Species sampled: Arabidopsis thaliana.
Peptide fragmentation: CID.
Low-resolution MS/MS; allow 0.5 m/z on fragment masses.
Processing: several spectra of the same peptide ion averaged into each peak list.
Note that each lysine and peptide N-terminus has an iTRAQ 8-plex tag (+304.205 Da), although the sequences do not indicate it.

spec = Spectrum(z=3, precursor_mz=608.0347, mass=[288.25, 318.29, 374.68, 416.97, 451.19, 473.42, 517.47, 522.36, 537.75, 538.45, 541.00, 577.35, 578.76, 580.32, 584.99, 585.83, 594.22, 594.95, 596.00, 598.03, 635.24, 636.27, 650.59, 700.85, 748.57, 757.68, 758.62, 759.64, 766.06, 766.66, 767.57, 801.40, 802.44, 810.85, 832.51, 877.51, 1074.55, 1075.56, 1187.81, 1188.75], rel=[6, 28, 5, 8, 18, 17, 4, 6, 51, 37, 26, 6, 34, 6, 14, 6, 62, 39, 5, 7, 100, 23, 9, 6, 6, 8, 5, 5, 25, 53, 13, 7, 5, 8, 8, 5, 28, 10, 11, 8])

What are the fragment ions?
* 451.19 = y1
* 538.45 = y2
* 635.24 = y3
* 318.29 = y3^2+
* 748.57 = y4
* 374.68 = y4^2+
* 877.51 = y5
* 832.51 = b5
* 416.97 = b5^2+
* 473.42 = b6^2+
* 1074.55 = b7
* 537.75 = b7^2+
* 1187.81 = b8
* 594.22 = b8^2+
* 522.36 = y7-H2O^2+
* 636.27 = y3 isotope
* 1075.56 = b7 isotope
* 1188.75 = b8 isotope

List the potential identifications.
* TIQNALELPSK (99%)

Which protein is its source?
Non-specific lipid-transfer protein 6 (LTP6, Q9LDB4), residues 84 to 94.